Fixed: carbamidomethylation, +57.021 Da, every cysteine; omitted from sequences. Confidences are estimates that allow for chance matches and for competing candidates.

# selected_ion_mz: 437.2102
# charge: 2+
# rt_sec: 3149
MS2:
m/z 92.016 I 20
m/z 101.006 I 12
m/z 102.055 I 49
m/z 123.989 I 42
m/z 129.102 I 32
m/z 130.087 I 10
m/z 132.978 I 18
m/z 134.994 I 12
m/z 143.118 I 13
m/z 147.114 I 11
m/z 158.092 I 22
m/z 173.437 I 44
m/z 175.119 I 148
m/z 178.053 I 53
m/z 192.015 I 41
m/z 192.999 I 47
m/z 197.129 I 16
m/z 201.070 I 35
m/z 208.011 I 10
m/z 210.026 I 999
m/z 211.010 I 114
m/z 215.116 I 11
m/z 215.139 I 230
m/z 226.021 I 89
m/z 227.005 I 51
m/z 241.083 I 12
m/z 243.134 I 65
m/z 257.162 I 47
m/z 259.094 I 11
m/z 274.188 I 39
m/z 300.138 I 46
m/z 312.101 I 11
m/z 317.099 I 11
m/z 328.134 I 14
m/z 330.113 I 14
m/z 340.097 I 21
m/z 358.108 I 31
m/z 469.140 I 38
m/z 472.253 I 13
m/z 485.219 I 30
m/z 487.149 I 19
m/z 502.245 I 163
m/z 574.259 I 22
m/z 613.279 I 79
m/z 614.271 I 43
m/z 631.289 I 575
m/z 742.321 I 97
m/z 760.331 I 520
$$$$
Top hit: LEAHM(+15.99)EK
How sure: moderate
Labelled peaks:
mz,ion
102.055,imm(E)
129.102,y1-H2O
130.087,y1-NH3
147.114,y1
215.139,a2
243.134,b2
613.279,y5-H2O
614.271,y5-NH3
631.289,y5
742.321,y6-H2O
760.331,y6

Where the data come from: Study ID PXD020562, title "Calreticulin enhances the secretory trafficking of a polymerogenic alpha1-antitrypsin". The biological material was derived from Homo sapiens. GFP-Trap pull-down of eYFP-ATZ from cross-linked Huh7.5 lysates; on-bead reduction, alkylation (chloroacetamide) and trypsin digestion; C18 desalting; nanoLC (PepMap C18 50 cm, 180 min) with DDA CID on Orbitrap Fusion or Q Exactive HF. Sample conditions: strain: Huh7.5; material: hepatoma cells; treatment: transfected with eYFP-ATZ; extract: GFP-Trap pull-down of eYFP-ATZ. enzyme=trypsin. The method of fragmentation was HCD.